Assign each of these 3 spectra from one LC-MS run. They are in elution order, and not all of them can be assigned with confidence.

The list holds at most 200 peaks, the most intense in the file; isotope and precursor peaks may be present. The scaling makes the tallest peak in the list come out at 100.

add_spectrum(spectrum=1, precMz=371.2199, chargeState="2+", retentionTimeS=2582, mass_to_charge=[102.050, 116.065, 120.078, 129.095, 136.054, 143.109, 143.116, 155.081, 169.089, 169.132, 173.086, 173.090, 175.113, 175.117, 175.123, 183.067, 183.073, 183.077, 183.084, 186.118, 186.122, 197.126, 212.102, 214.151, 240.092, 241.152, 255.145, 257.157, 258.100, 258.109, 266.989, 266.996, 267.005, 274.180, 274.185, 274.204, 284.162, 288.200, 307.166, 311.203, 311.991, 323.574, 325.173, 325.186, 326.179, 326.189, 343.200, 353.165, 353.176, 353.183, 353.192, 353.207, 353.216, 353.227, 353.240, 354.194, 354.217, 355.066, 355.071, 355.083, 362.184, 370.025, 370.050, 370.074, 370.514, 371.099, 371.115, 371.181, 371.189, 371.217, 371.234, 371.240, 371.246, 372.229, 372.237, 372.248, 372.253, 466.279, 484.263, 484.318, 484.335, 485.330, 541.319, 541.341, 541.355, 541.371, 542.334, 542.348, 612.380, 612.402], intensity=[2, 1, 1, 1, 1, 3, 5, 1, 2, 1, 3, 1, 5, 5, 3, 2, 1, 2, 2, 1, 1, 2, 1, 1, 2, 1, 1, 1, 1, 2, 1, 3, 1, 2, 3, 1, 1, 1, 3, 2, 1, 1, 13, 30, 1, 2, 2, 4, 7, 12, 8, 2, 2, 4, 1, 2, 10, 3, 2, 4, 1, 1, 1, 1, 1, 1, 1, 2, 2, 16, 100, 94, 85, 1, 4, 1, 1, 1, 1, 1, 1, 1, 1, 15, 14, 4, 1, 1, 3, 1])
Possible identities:
1) EAGIPVR: 0.75
Assigned peaks: y_5 541.341 | b_4-H2O 353.183 | y_3-NH3 354.217 | y_1 175.117 | y_3-H2O 353.227 | y_2 274.185 | y_6 612.380 | b_2-H2O 183.077 | b_3-H2O 240.092 | b_3 258.109 | a_2 173.090 | y_2-NH3 257.157 | y_4 484.318

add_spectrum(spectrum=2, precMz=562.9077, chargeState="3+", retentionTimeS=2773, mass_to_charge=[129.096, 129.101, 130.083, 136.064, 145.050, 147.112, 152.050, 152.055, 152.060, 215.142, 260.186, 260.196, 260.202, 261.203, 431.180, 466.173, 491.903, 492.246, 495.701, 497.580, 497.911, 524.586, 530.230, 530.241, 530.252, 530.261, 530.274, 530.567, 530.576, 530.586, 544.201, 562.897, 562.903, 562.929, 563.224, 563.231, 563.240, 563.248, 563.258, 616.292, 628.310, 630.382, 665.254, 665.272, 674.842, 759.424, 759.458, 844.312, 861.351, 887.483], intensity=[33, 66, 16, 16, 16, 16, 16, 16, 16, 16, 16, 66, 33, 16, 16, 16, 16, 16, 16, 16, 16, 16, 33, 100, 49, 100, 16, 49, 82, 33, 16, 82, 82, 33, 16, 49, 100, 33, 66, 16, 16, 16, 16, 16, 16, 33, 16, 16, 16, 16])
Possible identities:
1) DGS[Phospho]HRS[Phospho]GAEQIELK: 0.90
Assigned peaks: precursor-H3PO4^3+ 530.241 | precursor^3+ 562.903 | y_1-H2O 129.101 | y_2 260.196 | y_6 759.424 | y_1 147.112 | b_10-H3PO4^2+ 544.201 | y_5 630.382 | y_8 887.483

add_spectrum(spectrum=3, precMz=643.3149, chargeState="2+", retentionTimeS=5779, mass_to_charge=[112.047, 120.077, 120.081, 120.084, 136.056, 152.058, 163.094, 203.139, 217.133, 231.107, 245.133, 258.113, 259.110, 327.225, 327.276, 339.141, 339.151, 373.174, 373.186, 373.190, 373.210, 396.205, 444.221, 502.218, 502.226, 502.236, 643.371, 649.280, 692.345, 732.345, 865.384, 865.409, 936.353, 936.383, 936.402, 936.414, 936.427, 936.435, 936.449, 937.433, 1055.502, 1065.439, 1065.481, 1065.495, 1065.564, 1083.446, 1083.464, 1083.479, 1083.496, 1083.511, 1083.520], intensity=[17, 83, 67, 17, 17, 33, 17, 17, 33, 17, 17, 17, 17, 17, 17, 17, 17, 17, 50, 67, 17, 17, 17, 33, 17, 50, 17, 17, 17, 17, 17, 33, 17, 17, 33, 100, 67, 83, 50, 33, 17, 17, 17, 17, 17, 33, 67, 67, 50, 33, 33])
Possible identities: unassigned

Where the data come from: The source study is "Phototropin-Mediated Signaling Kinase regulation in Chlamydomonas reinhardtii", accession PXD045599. Sample: Chlamydomonas reinhardtii. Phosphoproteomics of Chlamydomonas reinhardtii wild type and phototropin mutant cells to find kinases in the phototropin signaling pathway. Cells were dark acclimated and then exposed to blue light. Cleaved with trypsin. Tandem mass spectra were obtained on TripleTOF 5600.